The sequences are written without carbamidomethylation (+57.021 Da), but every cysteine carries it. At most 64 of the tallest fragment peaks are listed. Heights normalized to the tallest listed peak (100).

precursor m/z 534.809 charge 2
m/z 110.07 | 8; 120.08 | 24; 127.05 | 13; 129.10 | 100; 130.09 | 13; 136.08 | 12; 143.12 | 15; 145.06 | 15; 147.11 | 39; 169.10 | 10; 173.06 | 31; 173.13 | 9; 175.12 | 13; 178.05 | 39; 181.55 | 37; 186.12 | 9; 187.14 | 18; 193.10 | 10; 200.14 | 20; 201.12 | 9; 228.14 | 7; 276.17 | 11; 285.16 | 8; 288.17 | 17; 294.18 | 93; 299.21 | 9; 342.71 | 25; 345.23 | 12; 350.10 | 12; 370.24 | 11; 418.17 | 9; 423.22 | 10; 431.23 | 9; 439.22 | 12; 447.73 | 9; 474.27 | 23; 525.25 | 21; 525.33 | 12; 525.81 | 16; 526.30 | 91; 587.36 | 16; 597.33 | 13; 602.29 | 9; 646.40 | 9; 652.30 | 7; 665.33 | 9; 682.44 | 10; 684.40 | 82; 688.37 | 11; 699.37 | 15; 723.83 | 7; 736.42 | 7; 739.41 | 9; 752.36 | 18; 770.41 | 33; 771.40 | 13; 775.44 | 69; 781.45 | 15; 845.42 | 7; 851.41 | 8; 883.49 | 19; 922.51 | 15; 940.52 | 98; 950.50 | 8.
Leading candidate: KGIAYIEFK - 99%
PTMs: none | Molecular formula: C52H81N11O13 | Monoisotopic mass: 1067.6015 Da | Bonds covered: 7 of 8 | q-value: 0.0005 | Protein match: Nucleolin (Ncl, P09405) | Specificity: one end was not made by the enzyme
Fragment matches:
m/z 147.11: y1
m/z 294.18: y2
m/z 423.22: y3
m/z 699.37: y5
m/z 770.41: y6
m/z 883.49: y7
m/z 940.52: y8
m/z 186.12: b2
m/z 299.21: b3
m/z 370.24: b4
m/z 646.40: b6
m/z 775.44: b7
m/z 922.51: b8
m/z 129.10: y1-H2O
m/z 130.09: y1-NH3
m/z 276.17: y2-H2O
m/z 169.10: b2-NH3
m/z 525.81: precursor-H2O++
m/z 526.30: precursor-NH3++
m/z 120.08: F immonium
m/z 136.08: Y immonium

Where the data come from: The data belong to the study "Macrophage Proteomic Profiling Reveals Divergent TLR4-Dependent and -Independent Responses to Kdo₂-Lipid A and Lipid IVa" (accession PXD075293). Sample from Mus musculus. Sample conditions: strain: immortalized bone-marrow-derived macrophages (iBMDM); material: cells; genotype: wild type; treatment: Pam3CSK4 priming then transfected Kdo2-lipid A (double stimulation); time: 6 h priming then 24 h transfection. Protease: trypsin. MS instrument: LTQ Orbitrap Elite | fragmentation: HCD.